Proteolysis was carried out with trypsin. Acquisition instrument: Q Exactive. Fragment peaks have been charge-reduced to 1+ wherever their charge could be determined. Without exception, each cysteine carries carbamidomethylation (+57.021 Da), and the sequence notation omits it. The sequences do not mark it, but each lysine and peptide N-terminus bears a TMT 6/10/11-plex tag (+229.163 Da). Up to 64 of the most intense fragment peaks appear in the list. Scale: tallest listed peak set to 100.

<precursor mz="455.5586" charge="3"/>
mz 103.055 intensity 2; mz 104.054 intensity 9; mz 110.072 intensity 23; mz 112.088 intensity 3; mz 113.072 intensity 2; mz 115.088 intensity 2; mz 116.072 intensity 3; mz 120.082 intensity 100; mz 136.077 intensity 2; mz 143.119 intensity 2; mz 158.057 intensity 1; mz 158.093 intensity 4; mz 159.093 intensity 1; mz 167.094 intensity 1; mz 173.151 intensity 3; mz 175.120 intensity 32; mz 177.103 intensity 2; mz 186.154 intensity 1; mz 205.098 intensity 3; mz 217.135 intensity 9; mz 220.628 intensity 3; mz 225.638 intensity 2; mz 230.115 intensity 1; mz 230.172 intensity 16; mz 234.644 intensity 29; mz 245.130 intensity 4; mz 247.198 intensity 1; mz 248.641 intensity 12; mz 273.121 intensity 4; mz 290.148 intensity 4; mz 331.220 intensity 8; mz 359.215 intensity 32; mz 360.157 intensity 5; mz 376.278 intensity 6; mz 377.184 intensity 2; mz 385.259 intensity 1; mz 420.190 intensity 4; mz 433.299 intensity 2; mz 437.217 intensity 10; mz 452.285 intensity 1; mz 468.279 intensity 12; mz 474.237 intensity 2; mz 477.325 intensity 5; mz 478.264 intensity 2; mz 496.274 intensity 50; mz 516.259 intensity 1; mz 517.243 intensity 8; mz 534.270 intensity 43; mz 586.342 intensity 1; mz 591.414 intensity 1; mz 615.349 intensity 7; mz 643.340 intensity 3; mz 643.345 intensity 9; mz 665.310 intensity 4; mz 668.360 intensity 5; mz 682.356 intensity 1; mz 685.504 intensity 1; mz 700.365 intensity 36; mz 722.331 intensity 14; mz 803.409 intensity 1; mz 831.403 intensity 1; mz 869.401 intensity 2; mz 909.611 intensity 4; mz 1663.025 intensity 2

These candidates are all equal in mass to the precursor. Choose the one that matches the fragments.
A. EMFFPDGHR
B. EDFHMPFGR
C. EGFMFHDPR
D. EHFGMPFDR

Choice D (EHFGMPFDR).

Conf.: 99%
Ions assigned:
M immonium 104.054
H immonium 110.072
R-NH3 immonium 112.088
F immonium 120.082
y1-NH3 158.093
y1 175.120
int. FG-CO 177.103
int. FG 205.098
int. PF-CO 217.135
cleaved tag 230.172
int. PF 245.130
b2^2 248.641
y2-NH3 273.121
y2 290.148
a1 331.220
b1 359.215
int. PFD 360.157
y3-NH3 420.190
y3 437.217
a2 468.279
b2-H2O 478.264
b2 496.274
y4-H2O 516.259
y4-NH3 517.243
y4 534.270
a3 615.349
b3 643.340
y5 665.310
b4-H2O 682.356
b4 700.365
y6 722.331
a5 803.409
b5 831.403
y7 869.401